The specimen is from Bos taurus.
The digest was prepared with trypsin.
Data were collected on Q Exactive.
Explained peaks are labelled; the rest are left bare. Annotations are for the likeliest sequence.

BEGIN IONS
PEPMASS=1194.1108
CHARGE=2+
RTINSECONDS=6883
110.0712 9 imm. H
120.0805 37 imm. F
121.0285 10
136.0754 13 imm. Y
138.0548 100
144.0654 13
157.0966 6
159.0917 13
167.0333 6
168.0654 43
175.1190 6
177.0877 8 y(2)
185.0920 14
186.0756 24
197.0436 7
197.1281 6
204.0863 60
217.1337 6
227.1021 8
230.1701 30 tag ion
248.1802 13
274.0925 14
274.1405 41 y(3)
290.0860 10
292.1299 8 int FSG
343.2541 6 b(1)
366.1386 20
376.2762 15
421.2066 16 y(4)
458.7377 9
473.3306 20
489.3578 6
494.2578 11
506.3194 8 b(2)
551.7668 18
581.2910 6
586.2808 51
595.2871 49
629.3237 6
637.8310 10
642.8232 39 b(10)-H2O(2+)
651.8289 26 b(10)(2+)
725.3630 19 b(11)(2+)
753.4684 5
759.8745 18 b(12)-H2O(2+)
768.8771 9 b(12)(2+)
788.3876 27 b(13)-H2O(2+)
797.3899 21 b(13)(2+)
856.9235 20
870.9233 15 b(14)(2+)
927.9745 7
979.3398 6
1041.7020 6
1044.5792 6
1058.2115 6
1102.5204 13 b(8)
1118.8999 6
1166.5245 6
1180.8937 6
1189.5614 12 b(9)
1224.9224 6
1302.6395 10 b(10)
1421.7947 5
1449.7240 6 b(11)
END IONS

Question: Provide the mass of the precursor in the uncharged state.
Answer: Mass (neutral) 2386.207 Da, computed as (m/z − 1.00728) × 2.

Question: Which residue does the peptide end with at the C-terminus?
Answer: Residue: alanine (A).

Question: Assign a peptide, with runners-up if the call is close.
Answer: {"(tmt)-IYHGSEADSIFSGFLIFPSA": "99%"}

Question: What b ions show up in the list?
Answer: b1, b2, b8, b9, b10, b11, b12, b13 and b14.

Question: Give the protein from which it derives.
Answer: Complement C1q subcomponent subunit A (C1QA, Q5E9E3), residues 225 to 244.